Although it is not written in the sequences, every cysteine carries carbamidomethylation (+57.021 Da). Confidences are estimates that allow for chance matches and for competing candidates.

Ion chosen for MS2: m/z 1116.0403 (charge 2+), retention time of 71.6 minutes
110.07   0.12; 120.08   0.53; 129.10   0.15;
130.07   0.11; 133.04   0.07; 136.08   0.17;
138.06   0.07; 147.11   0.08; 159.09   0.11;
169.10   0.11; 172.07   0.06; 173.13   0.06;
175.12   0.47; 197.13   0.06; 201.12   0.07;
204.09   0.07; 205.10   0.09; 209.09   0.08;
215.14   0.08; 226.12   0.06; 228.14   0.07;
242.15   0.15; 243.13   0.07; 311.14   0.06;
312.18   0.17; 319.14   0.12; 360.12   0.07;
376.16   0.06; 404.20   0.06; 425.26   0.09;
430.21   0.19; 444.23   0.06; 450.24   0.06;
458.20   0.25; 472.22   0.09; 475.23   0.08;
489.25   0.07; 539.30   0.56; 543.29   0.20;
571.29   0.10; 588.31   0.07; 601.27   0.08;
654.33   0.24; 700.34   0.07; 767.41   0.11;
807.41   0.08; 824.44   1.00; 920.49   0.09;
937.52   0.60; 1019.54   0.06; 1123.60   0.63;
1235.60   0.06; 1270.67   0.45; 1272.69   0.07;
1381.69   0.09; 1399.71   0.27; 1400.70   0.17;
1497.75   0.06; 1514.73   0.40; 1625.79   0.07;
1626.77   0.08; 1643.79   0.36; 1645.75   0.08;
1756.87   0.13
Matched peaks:
175.12 → y1+
312.18 → y2+
425.26 → y3+
539.30 → y4+
654.33 → y5+
767.41 → y6+
824.44 → y7+
937.52 → y8+
1123.60 → y9+
1270.67 → y10+
1399.71 → y11+
1514.73 → y12+
1643.79 → y13+
1756.87 → y14+
475.23 → b5+
588.31 → b6+
807.41 → y7-NH3+
920.49 → y8-NH3+
1381.69 → y11-H2O+
1625.79 → y13-H2O+
1626.77 → y13-NH3+
458.20 → b5-NH3+
571.29 → b6-NH3+
700.34 → b7-NH3+
129.10 → a2+
172.07 → GN internal
205.10 → GF internal
215.14 → LE-CO internal
228.14 → NL internal
243.13 → LE internal
319.14 → FGN internal
376.16 → GFGN internal
110.07 → H immonium
120.08 → F immonium
159.09 → W immonium
Best match: VGFGNLEDEFWLGLDNLHR
Certainty: probable, 90%
Formula: C102H147N27O30; Precursor error: -6.6 ppm; Matched intensity: 75%; Bonds covered: 14 of 18; From protein: Tenascin-R (TNR, G1TEG5); Position in protein: 1200-1218; Species: Oryctolagus cuniculus

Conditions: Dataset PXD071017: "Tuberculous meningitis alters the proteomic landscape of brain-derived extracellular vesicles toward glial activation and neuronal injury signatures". Organism of origin: Oryctolagus cuniculus. Conditions of this sample: material: brain-derived extracellular vesicles. Digestion: trypsin. Run on Orbitrap Exploris 240.